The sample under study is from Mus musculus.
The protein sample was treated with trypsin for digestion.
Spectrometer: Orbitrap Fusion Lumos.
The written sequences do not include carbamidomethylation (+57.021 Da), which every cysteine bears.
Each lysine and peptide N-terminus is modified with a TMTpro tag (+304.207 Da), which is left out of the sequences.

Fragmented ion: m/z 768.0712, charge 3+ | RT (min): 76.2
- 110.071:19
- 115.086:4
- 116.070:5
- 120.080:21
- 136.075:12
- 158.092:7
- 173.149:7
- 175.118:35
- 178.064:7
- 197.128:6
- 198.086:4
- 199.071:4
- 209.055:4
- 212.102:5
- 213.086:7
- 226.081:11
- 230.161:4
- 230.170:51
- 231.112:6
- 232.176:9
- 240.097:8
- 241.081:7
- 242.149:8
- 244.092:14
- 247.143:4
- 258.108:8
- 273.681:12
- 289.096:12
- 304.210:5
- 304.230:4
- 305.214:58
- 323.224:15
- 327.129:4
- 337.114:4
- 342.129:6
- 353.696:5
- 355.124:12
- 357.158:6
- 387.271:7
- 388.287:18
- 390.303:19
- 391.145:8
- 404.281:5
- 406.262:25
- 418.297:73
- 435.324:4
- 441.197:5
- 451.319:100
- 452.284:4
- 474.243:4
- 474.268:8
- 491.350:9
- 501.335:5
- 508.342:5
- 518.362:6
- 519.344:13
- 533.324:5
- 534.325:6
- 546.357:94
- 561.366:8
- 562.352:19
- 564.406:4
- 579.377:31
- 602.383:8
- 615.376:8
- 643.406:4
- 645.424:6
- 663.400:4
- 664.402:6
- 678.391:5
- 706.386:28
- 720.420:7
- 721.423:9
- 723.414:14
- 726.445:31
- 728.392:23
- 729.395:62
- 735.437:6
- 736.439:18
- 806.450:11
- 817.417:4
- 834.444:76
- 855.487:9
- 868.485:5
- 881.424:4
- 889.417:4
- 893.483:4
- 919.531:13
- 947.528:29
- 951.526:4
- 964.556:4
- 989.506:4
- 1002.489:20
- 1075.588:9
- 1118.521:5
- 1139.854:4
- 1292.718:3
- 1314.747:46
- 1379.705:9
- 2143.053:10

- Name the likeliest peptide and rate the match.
  LQCQLQENEEFQK (99%)

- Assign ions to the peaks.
  120.080 → immonium F
305.214 → tag ion
390.303 → a1
418.297 → b1
451.319 → y1
518.362 → a2
546.357 → b2
561.366 → y2-H2O
562.352 → y2-NH3
579.377 → y2
678.391 → a3
706.386 → b3
726.445 → y3
806.450 → a4
817.417 → b4-NH3
834.444 → b4
855.487 → y4
919.531 → a5
947.528 → b5
1075.588 → b6

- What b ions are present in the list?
  b1, b2, b3, b4, b5 and b6.

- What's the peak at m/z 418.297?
  m/z 418.297 is identified as b1, representing the first residue (L), charge 1+.

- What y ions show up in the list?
  y1, y2, y3 and y4.